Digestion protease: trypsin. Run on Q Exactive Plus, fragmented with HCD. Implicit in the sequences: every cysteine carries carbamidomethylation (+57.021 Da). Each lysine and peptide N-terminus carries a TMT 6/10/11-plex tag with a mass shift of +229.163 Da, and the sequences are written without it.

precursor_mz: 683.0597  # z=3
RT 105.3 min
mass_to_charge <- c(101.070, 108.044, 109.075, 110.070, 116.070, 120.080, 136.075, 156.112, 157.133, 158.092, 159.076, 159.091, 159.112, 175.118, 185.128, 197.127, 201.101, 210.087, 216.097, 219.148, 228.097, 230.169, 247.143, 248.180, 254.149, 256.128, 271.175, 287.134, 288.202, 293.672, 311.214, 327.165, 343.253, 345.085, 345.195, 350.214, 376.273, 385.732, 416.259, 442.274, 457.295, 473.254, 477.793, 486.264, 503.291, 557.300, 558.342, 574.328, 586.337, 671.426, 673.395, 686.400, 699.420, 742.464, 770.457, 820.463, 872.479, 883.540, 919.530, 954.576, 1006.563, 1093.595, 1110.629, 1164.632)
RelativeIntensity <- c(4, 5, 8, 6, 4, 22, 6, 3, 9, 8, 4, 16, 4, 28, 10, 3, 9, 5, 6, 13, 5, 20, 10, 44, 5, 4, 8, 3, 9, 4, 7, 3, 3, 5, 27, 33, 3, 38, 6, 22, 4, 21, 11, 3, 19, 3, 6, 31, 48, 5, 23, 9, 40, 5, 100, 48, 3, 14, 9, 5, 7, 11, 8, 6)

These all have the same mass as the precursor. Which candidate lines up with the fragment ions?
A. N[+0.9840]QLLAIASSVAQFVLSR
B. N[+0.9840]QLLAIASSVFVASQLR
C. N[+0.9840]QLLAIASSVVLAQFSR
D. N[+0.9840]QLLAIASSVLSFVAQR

Candidate B: N[+0.9840]QLLAIASSVFVASQLR.

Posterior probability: 98%
Assigned peaks:
101.070: imm. Q
120.080: imm. F
157.133: int(LA-CO)
158.092: y1-NH3
159.076: int(AS)
175.118: y1
185.128: int(LA)
216.097: int(SQ)
219.148: int(VF-CO)
230.169: intact tag
247.143: int(VF)
271.175: y2-NH3
287.134: int(ASQ)
288.202: y2
345.195: b1
416.259: y3
473.254: b2
486.264: y4-NH3
503.291: y4
557.300: y5-NH3
558.342: a3
574.328: y5
586.337: b3
671.426: a4
673.395: y6
699.420: b4
742.464: a5
770.457: b5
820.463: y7
883.540: b6
919.530: y8
954.576: b7
1006.563: y9
1093.595: y10
1110.629: b9-H2O
1164.632: y11